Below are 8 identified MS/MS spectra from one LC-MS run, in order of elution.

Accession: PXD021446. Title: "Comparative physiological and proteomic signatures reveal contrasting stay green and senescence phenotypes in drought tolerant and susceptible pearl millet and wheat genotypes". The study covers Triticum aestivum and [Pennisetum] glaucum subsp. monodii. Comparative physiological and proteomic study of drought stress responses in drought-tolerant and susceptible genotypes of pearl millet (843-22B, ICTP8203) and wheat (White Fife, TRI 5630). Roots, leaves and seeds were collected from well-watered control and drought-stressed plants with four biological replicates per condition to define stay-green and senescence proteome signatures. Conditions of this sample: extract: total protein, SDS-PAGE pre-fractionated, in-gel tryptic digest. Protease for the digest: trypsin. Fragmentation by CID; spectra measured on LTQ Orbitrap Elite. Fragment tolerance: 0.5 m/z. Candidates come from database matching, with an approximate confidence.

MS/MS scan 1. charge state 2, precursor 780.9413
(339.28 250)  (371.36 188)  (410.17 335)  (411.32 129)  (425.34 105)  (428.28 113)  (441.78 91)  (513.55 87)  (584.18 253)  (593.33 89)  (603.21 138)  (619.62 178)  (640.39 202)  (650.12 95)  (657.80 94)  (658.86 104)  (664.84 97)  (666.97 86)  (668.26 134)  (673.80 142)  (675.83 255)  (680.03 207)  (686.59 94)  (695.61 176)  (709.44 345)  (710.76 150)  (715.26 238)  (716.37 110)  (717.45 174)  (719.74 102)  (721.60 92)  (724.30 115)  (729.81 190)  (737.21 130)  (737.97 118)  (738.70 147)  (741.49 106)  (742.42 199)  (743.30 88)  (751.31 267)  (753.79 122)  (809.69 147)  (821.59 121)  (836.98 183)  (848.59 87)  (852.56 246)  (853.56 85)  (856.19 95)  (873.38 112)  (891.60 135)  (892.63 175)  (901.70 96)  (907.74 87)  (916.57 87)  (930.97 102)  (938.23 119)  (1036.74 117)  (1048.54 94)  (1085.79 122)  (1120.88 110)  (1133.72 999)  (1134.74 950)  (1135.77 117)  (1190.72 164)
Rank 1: (ac)-AAATAPVEVPVAAPVR
Match confidence: secure
Ion assignments:
(339.28 250)[b4-H2O]  (371.36 188)[y3]  (410.17 335)[b5-H2O]  (411.32 129)[b5-H2O 13C]  (425.34 105)[y4-NH3]  (428.28 113)[b5]  (441.78 91)[unassigned]  (513.55 87)[unassigned]  (584.18 253)[unassigned]  (593.33 89)[unassigned]  (603.21 138)[unassigned]  (619.62 178)[unassigned]  (640.39 202)[unassigned]  (650.12 95)[unassigned]  (657.80 94)[unassigned]  (658.86 104)[unassigned]  (664.84 97)[unassigned]  (666.97 86)[unassigned]  (668.26 134)[unassigned]  (673.80 142)[unassigned]  (675.83 255)[unassigned]  (680.03 207)[unassigned]  (686.59 94)[unassigned]  (695.61 176)[unassigned]  (709.44 345)[y7]  (710.76 150)[unassigned]  (715.26 238)[unassigned]  (716.37 110)[unassigned]  (717.45 174)[unassigned]  (719.74 102)[unassigned]  (721.60 92)[unassigned]  (724.30 115)[unassigned]  (729.81 190)[unassigned]  (737.21 130)[unassigned]  (737.97 118)[unassigned]  (738.70 147)[unassigned]  (741.49 106)[unassigned]  (742.42 199)[unassigned]  (743.30 88)[unassigned]  (751.31 267)[unassigned]  (753.79 122)[unassigned]  (809.69 147)[unassigned]  (821.59 121)[unassigned]  (836.98 183)[unassigned]  (848.59 87)[unassigned]  (852.56 246)[b9]  (853.56 85)[b9 13C]  (856.19 95)[unassigned]  (873.38 112)[unassigned]  (891.60 135)[unassigned]  (892.63 175)[unassigned]  (901.70 96)[unassigned]  (907.74 87)[unassigned]  (916.57 87)[unassigned]  (930.97 102)[unassigned]  (938.23 119)[unassigned]  (1036.74 117)[y10]  (1048.54 94)[b11]  (1085.79 122)[unassigned]  (1120.88 110)[unassigned]  (1133.72 999)[y11]  (1134.74 950)[unassigned]  (1135.77 117)[unassigned]  (1190.72 164)[b13]

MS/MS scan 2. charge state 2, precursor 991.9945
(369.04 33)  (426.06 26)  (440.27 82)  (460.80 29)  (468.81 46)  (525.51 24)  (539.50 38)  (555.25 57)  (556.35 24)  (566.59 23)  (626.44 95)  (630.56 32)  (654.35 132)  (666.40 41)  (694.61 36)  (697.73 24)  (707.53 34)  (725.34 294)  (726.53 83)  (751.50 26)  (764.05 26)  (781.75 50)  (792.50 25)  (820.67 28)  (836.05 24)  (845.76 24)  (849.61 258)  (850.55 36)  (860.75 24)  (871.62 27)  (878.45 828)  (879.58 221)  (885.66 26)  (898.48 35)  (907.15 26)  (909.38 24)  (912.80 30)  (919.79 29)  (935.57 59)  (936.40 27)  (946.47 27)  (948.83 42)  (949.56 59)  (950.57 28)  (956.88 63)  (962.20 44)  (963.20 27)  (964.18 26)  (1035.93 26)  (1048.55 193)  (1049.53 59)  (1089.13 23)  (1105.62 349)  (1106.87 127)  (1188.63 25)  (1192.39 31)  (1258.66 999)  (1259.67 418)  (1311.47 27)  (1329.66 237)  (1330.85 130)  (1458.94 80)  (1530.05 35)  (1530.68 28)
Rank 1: VADPAAEAPLGLPSGAEFDR
Match confidence: secure
Ion assignments:
(369.04 33)[unassigned]  (426.06 26)[unassigned]  (440.27 82)[unassigned]  (460.80 29)[unassigned]  (468.81 46)[unassigned]  (525.51 24)[unassigned]  (539.50 38)[unassigned]  (555.25 57)[unassigned]  (556.35 24)[unassigned]  (566.59 23)[unassigned]  (626.44 95)[a7]  (630.56 32)[unassigned]  (654.35 132)[b7]  (666.40 41)[unassigned]  (694.61 36)[unassigned]  (697.73 24)[unassigned]  (707.53 34)[unassigned]  (725.34 294)[b8]  (726.53 83)[b8 13C]  (751.50 26)[unassigned]  (764.05 26)[unassigned]  (781.75 50)[unassigned]  (792.50 25)[unassigned]  (820.67 28)[unassigned]  (836.05 24)[unassigned]  (845.76 24)[unassigned]  (849.61 258)[y17++]  (850.55 36)[unassigned]  (860.75 24)[unassigned]  (871.62 27)[unassigned]  (878.45 828)[y8]  (879.58 221)[y8 13C]  (885.66 26)[unassigned]  (898.48 35)[unassigned]  (907.15 26)[y18++]  (909.38 24)[unassigned]  (912.80 30)[unassigned]  (919.79 29)[unassigned]  (935.57 59)[b10]  (936.40 27)[b10 13C]  (946.47 27)[unassigned]  (948.83 42)[unassigned]  (949.56 59)[unassigned]  (950.57 28)[unassigned]  (956.88 63)[unassigned]  (962.20 44)[unassigned]  (963.20 27)[unassigned]  (964.18 26)[unassigned]  (1035.93 26)[unassigned]  (1048.55 193)[y10]  (1049.53 59)[y10 13C]  (1089.13 23)[unassigned]  (1105.62 349)[b12]  (1106.87 127)[unassigned]  (1188.63 25)[unassigned]  (1192.39 31)[unassigned]  (1258.66 999)[y12]  (1259.67 418)[y12 13C]  (1311.47 27)[unassigned]  (1329.66 237)[y13]  (1330.85 130)[y13 13C]  (1458.94 80)[unassigned]  (1530.05 35)[unassigned]  (1530.68 28)[unassigned]

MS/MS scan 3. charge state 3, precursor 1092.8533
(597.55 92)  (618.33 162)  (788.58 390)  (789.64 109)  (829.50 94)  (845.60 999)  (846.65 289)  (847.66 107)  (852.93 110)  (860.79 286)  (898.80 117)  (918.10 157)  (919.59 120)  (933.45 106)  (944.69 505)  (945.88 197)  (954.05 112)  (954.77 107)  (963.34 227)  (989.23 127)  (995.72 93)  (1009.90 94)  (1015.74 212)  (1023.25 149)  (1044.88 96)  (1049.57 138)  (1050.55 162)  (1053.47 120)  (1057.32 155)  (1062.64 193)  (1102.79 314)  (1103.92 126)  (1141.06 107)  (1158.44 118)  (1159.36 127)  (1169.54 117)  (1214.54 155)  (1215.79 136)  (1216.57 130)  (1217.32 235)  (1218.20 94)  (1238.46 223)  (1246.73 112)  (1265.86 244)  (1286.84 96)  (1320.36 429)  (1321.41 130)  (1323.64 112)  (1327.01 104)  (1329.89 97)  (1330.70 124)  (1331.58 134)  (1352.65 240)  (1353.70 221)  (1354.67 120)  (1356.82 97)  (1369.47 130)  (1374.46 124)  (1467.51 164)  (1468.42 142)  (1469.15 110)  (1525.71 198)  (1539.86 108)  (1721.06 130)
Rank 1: EVDPVVYNM(ox)LHEDPGNVSYSAVGGLSDQIR
Match confidence: probable
Ion assignments:
(597.55 92)[unassigned]  (618.33 162)[y5]  (788.58 390)[y7]  (789.64 109)[y7 13C]  (829.50 94)[unassigned]  (845.60 999)[y8]  (846.65 289)[y8 13C]  (847.66 107)[unassigned]  (852.93 110)[unassigned]  (860.79 286)[y17++]  (898.80 117)[unassigned]  (918.10 157)[y18++]  (919.59 120)[unassigned]  (933.45 106)[unassigned]  (944.69 505)[y9]  (945.88 197)[y9 13C]  (954.05 112)[b17-H2O++]  (954.77 107)[unassigned]  (963.34 227)[b17++]  (989.23 127)[unassigned]  (995.72 93)[unassigned]  (1009.90 94)[unassigned]  (1015.74 212)[y10]  (1023.25 149)[unassigned]  (1044.88 96)[unassigned]  (1049.57 138)[unassigned]  (1050.55 162)[unassigned]  (1053.47 120)[unassigned]  (1057.32 155)[unassigned]  (1062.64 193)[unassigned]  (1102.79 314)[y11]  (1103.92 126)[y11 13C]  (1141.06 107)[unassigned]  (1158.44 118)[unassigned]  (1159.36 127)[unassigned]  (1169.54 117)[unassigned]  (1214.54 155)[unassigned]  (1215.79 136)[unassigned]  (1216.57 130)[unassigned]  (1217.32 235)[unassigned]  (1218.20 94)[unassigned]  (1238.46 223)[y23++]  (1246.73 112)[unassigned]  (1265.86 244)[y12]  (1286.84 96)[unassigned]  (1320.36 429)[unassigned]  (1321.41 130)[unassigned]  (1323.64 112)[unassigned]  (1327.01 104)[unassigned]  (1329.89 97)[unassigned]  (1330.70 124)[unassigned]  (1331.58 134)[unassigned]  (1352.65 240)[unassigned]  (1353.70 221)[unassigned]  (1354.67 120)[unassigned]  (1356.82 97)[unassigned]  (1369.47 130)[y25++]  (1374.46 124)[unassigned]  (1467.51 164)[y27++]  (1468.42 142)[unassigned]  (1469.15 110)[unassigned]  (1525.71 198)[unassigned]  (1539.86 108)[b13-H2O]  (1721.06 130)[unassigned]

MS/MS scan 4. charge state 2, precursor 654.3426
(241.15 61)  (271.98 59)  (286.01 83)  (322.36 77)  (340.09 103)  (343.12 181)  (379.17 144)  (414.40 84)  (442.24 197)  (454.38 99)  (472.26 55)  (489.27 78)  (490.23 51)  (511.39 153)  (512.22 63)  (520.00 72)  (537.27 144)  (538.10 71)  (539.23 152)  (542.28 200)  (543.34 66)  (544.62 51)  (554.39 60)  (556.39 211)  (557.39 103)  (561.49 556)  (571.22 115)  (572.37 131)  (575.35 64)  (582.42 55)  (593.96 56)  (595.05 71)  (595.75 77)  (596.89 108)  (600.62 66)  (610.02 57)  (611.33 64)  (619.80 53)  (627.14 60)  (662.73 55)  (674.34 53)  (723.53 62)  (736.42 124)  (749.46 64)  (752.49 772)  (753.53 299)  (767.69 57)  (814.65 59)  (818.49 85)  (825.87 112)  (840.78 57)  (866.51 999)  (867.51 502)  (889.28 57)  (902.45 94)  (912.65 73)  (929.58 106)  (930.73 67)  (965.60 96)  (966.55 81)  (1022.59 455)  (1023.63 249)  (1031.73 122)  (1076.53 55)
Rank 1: DAVGVNPLYFGR
Match confidence: secure
Ion assignments:
(241.15 61)[unassigned]  (271.98 59)[unassigned]  (286.01 83)[unassigned]  (322.36 77)[unassigned]  (340.09 103)[unassigned]  (343.12 181)[b4]  (379.17 144)[y3]  (414.40 84)[unassigned]  (442.24 197)[b5]  (454.38 99)[unassigned]  (472.26 55)[unassigned]  (489.27 78)[unassigned]  (490.23 51)[unassigned]  (511.39 153)[unassigned]  (512.22 63)[unassigned]  (520.00 72)[unassigned]  (537.27 144)[unassigned]  (538.10 71)[unassigned]  (539.23 152)[b6-NH3]  (542.28 200)[y4]  (543.34 66)[y4 13C]  (544.62 51)[unassigned]  (554.39 60)[unassigned]  (556.39 211)[b6]  (557.39 103)[b6 13C]  (561.49 556)[y10++]  (571.22 115)[unassigned]  (572.37 131)[unassigned]  (575.35 64)[unassigned]  (582.42 55)[unassigned]  (593.96 56)[unassigned]  (595.05 71)[unassigned]  (595.75 77)[unassigned]  (596.89 108)[y11++]  (600.62 66)[unassigned]  (610.02 57)[unassigned]  (611.33 64)[unassigned]  (619.80 53)[unassigned]  (627.14 60)[unassigned]  (662.73 55)[unassigned]  (674.34 53)[unassigned]  (723.53 62)[unassigned]  (736.42 124)[unassigned]  (749.46 64)[b8-NH3]  (752.49 772)[y6]  (753.53 299)[y6 13C]  (767.69 57)[unassigned]  (814.65 59)[unassigned]  (818.49 85)[unassigned]  (825.87 112)[unassigned]  (840.78 57)[unassigned]  (866.51 999)[y7]  (867.51 502)[y7 13C]  (889.28 57)[unassigned]  (902.45 94)[unassigned]  (912.65 73)[unassigned]  (929.58 106)[b9]  (930.73 67)[b9 13C]  (965.60 96)[y8]  (966.55 81)[unassigned]  (1022.59 455)[y9]  (1023.63 249)[y9 13C]  (1031.73 122)[unassigned]  (1076.53 55)[b10]

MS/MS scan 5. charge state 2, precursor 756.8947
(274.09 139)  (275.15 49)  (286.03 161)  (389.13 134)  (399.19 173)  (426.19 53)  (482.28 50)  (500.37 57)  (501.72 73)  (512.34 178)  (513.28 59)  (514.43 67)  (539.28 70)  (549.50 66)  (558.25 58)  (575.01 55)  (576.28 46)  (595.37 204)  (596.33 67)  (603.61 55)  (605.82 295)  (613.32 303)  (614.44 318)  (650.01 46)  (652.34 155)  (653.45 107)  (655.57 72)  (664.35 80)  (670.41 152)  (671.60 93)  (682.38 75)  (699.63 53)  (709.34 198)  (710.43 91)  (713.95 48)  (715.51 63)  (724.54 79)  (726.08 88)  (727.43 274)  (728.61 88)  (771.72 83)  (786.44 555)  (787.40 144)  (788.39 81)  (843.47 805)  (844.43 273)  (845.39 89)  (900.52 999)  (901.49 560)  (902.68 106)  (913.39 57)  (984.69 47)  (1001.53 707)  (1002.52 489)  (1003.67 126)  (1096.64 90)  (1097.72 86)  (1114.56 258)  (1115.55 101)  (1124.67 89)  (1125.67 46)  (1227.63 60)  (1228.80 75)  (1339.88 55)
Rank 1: DAVLLTGGPNWDVR
Match confidence: secure
Ion assignments:
(274.09 139)[y2]  (275.15 49)[unassigned]  (286.03 161)[b3]  (389.13 134)[y3]  (399.19 173)[b4]  (426.19 53)[unassigned]  (482.28 50)[unassigned]  (500.37 57)[unassigned]  (501.72 73)[unassigned]  (512.34 178)[b5]  (513.28 59)[b5 13C]  (514.43 67)[unassigned]  (539.28 70)[unassigned]  (549.50 66)[unassigned]  (558.25 58)[y4-NH3]  (575.01 55)[unassigned]  (576.28 46)[unassigned]  (595.37 204)[b6-H2O]  (596.33 67)[unassigned]  (603.61 55)[unassigned]  (605.82 295)[unassigned]  (613.32 303)[b6]  (614.44 318)[y11++]  (650.01 46)[unassigned]  (652.34 155)[b7-H2O]  (653.45 107)[unassigned]  (655.57 72)[unassigned]  (664.35 80)[y12++]  (670.41 152)[b7]  (671.60 93)[unassigned]  (682.38 75)[unassigned]  (699.63 53)[y13++]  (709.34 198)[b8-H2O]  (710.43 91)[b8-H2O 13C]  (713.95 48)[unassigned]  (715.51 63)[unassigned]  (724.54 79)[unassigned]  (726.08 88)[unassigned]  (727.43 274)[b8]  (728.61 88)[b8 13C]  (771.72 83)[unassigned]  (786.44 555)[y6]  (787.40 144)[y6 13C]  (788.39 81)[unassigned]  (843.47 805)[y7]  (844.43 273)[y7 13C]  (845.39 89)[unassigned]  (900.52 999)[y8]  (901.49 560)[y8 13C]  (902.68 106)[unassigned]  (913.39 57)[unassigned]  (984.69 47)[unassigned]  (1001.53 707)[y9]  (1002.52 489)[y9 13C]  (1003.67 126)[unassigned]  (1096.64 90)[a11 or y10-H2O]  (1097.72 86)[unassigned]  (1114.56 258)[y10]  (1115.55 101)[y10 13C]  (1124.67 89)[b11]  (1125.67 46)[b11 13C]  (1227.63 60)[y11]  (1228.80 75)[unassigned]  (1339.88 55)[unassigned]

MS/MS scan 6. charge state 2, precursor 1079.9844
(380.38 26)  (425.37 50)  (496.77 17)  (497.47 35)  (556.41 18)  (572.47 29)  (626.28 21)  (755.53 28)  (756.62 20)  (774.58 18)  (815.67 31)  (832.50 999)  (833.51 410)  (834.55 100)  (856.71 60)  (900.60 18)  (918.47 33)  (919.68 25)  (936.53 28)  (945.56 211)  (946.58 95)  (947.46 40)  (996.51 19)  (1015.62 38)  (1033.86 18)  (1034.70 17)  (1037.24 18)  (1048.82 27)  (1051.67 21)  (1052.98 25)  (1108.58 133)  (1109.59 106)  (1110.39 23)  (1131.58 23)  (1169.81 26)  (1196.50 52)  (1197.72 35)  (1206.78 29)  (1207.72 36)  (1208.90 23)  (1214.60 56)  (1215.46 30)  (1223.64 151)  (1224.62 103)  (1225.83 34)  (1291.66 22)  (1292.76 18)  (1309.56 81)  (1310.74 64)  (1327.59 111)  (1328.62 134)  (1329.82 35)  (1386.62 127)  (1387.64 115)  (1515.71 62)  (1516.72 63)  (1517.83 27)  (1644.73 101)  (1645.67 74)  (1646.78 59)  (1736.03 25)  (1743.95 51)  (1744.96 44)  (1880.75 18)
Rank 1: EAGSAVEEYDYLPYFYSR
Match confidence: secure
Ion assignments:
(380.38 26)[unassigned]  (425.37 50)[y3]  (496.77 17)[unassigned]  (497.47 35)[unassigned]  (556.41 18)[unassigned]  (572.47 29)[y4]  (626.28 21)[b7-H2O]  (755.53 28)[unassigned]  (756.62 20)[unassigned]  (774.58 18)[unassigned]  (815.67 31)[unassigned]  (832.50 999)[y6]  (833.51 410)[y6 13C]  (834.55 100)[unassigned]  (856.71 60)[unassigned]  (900.60 18)[unassigned]  (918.47 33)[b9-H2O]  (919.68 25)[unassigned]  (936.53 28)[b9]  (945.56 211)[y7]  (946.58 95)[y7 13C]  (947.46 40)[unassigned]  (996.51 19)[unassigned]  (1015.62 38)[y17++]  (1033.86 18)[unassigned]  (1034.70 17)[unassigned]  (1037.24 18)[unassigned]  (1048.82 27)[unassigned]  (1051.67 21)[b10]  (1052.98 25)[unassigned]  (1108.58 133)[y8]  (1109.59 106)[y8 13C]  (1110.39 23)[unassigned]  (1131.58 23)[unassigned]  (1169.81 26)[unassigned]  (1196.50 52)[b11-H2O]  (1197.72 35)[unassigned]  (1206.78 29)[unassigned]  (1207.72 36)[unassigned]  (1208.90 23)[unassigned]  (1214.60 56)[b11]  (1215.46 30)[b11 13C]  (1223.64 151)[y9]  (1224.62 103)[y9 13C]  (1225.83 34)[unassigned]  (1291.66 22)[unassigned]  (1292.76 18)[unassigned]  (1309.56 81)[b12-H2O]  (1310.74 64)[b12-H2O 13C]  (1327.59 111)[b12]  (1328.62 134)[unassigned]  (1329.82 35)[unassigned]  (1386.62 127)[y10]  (1387.64 115)[y10 13C]  (1515.71 62)[y11]  (1516.72 63)[y11 13C]  (1517.83 27)[unassigned]  (1644.73 101)[y12]  (1645.67 74)[y12 13C]  (1646.78 59)[unassigned]  (1736.03 25)[unassigned]  (1743.95 51)[y13]  (1744.96 44)[y13 13C]  (1880.75 18)[unassigned]

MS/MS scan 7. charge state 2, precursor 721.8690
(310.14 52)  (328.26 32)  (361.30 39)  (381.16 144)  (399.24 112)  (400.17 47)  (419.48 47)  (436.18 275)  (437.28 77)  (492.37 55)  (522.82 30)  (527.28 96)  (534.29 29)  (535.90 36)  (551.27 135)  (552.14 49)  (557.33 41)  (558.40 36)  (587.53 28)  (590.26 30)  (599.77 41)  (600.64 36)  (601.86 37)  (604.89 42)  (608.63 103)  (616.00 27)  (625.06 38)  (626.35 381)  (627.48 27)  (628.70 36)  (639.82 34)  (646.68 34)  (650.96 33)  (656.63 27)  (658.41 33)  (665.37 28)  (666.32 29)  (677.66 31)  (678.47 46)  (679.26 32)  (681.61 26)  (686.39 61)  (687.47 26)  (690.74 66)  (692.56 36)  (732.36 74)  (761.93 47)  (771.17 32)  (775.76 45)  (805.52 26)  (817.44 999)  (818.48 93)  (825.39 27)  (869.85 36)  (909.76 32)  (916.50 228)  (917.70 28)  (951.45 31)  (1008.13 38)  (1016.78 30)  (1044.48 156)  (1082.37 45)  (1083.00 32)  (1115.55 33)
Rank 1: (ac)-AITAQVPDIMGER
Match confidence: secure
Ion assignments:
(310.14 52)[b3-H2O]  (328.26 32)[b3]  (361.30 39)[unassigned]  (381.16 144)[b4-H2O]  (399.24 112)[b4]  (400.17 47)[unassigned]  (419.48 47)[unassigned]  (436.18 275)[unassigned]  (437.28 77)[unassigned]  (492.37 55)[y4]  (522.82 30)[unassigned]  (527.28 96)[b5]  (534.29 29)[unassigned]  (535.90 36)[unassigned]  (551.27 135)[unassigned]  (552.14 49)[unassigned]  (557.33 41)[unassigned]  (558.40 36)[unassigned]  (587.53 28)[unassigned]  (590.26 30)[unassigned]  (599.77 41)[unassigned]  (600.64 36)[unassigned]  (601.86 37)[unassigned]  (604.89 42)[unassigned]  (608.63 103)[y11++]  (616.00 27)[unassigned]  (625.06 38)[unassigned]  (626.35 381)[b6]  (627.48 27)[b6 13C]  (628.70 36)[unassigned]  (639.82 34)[unassigned]  (646.68 34)[unassigned]  (650.96 33)[unassigned]  (656.63 27)[unassigned]  (658.41 33)[unassigned]  (665.37 28)[unassigned]  (666.32 29)[unassigned]  (677.66 31)[unassigned]  (678.47 46)[unassigned]  (679.26 32)[unassigned]  (681.61 26)[unassigned]  (686.39 61)[unassigned]  (687.47 26)[unassigned]  (690.74 66)[unassigned]  (692.56 36)[unassigned]  (732.36 74)[unassigned]  (761.93 47)[unassigned]  (771.17 32)[unassigned]  (775.76 45)[unassigned]  (805.52 26)[unassigned]  (817.44 999)[y7]  (818.48 93)[y7 13C]  (825.39 27)[unassigned]  (869.85 36)[unassigned]  (909.76 32)[unassigned]  (916.50 228)[y8]  (917.70 28)[unassigned]  (951.45 31)[b9]  (1008.13 38)[unassigned]  (1016.78 30)[unassigned]  (1044.48 156)[y9]  (1082.37 45)[unassigned]  (1083.00 32)[unassigned]  (1115.55 33)[y10]

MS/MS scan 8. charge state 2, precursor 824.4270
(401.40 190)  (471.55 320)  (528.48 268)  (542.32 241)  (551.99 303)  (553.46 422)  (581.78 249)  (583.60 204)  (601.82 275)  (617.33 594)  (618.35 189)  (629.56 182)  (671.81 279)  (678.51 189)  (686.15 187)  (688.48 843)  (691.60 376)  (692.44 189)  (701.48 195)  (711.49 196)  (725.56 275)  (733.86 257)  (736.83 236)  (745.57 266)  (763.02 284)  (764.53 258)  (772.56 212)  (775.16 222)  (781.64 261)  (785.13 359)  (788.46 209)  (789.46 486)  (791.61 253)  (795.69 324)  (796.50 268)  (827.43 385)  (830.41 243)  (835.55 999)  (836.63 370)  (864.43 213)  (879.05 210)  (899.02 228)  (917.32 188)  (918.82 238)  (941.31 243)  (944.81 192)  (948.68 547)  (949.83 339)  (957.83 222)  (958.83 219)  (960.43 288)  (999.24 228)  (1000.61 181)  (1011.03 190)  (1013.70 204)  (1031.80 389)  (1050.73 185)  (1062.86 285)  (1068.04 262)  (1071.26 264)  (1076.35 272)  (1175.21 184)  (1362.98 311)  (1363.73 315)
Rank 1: VWGLDELFAGSVAGAR
Match confidence: probable
Ion assignments:
(401.40 190)[unassigned]  (471.55 320)[unassigned]  (528.48 268)[unassigned]  (542.32 241)[y6-H2O]  (551.99 303)[unassigned]  (553.46 422)[b5-H2O]  (581.78 249)[unassigned]  (583.60 204)[unassigned]  (601.82 275)[unassigned]  (617.33 594)[y7]  (618.35 189)[y7 13C]  (629.56 182)[unassigned]  (671.81 279)[unassigned]  (678.51 189)[unassigned]  (686.15 187)[unassigned]  (688.48 843)[y8]  (691.60 376)[unassigned]  (692.44 189)[unassigned]  (701.48 195)[unassigned]  (711.49 196)[unassigned]  (725.56 275)[unassigned]  (733.86 257)[unassigned]  (736.83 236)[unassigned]  (745.57 266)[unassigned]  (763.02 284)[unassigned]  (764.53 258)[unassigned]  (772.56 212)[unassigned]  (775.16 222)[y15++]  (781.64 261)[unassigned]  (785.13 359)[unassigned]  (788.46 209)[unassigned]  (789.46 486)[unassigned]  (791.61 253)[unassigned]  (795.69 324)[unassigned]  (796.50 268)[unassigned]  (827.43 385)[unassigned]  (830.41 243)[unassigned]  (835.55 999)[y9]  (836.63 370)[y9 13C]  (864.43 213)[unassigned]  (879.05 210)[unassigned]  (899.02 228)[unassigned]  (917.32 188)[unassigned]  (918.82 238)[unassigned]  (941.31 243)[unassigned]  (944.81 192)[unassigned]  (948.68 547)[y10]  (949.83 339)[y10 13C]  (957.83 222)[unassigned]  (958.83 219)[unassigned]  (960.43 288)[b8]  (999.24 228)[unassigned]  (1000.61 181)[unassigned]  (1011.03 190)[unassigned]  (1013.70 204)[b9-H2O]  (1031.80 389)[b9]  (1050.73 185)[unassigned]  (1062.86 285)[unassigned]  (1068.04 262)[unassigned]  (1071.26 264)[unassigned]  (1076.35 272)[unassigned]  (1175.21 184)[unassigned]  (1362.98 311)[y14]  (1363.73 315)[unassigned]